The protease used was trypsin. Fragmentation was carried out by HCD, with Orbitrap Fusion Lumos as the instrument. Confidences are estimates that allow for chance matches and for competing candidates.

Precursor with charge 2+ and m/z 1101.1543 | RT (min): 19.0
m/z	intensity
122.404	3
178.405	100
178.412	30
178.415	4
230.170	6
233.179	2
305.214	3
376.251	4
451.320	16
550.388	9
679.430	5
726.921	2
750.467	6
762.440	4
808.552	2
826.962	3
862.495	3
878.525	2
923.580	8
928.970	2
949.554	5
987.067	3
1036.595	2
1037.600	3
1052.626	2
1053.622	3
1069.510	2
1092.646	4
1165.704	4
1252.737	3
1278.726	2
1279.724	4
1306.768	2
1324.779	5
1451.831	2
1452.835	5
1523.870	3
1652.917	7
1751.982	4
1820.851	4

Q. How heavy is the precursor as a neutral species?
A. 2200.294 Da, from (m/z − 1.00728) × 2.

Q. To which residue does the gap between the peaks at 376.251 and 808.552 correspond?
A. The spacing of 432.301 matches lysine (K) with a TMTpro tag, whose residue mass is 432.302.

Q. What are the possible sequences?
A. (+304.21)-AK(+304.21)DELSAQAEVK(+304.21) - confident, 99%

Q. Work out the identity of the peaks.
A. cleaved tag at 305.214, b1 at 376.251, y1 at 451.320, y2 at 550.388, y3 at 679.430, y4 at 750.467, b2 at 808.552, y5 at 878.525, b3 at 923.580, y6 at 949.554, y7 at 1036.595, y7 iso1 at 1037.600, b4 at 1052.626, precursor-NH3²⁺ at 1092.646, b5 at 1165.704, b6 at 1252.737, y9 at 1278.726, b8 at 1451.831

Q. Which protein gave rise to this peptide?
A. Spectrin beta chain, non-erythrocytic 2 (SPTBN2, O15020), residues 1617 to 1628.

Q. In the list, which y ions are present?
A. y1, y2, y3, y4, y5, y6, y7 and y9.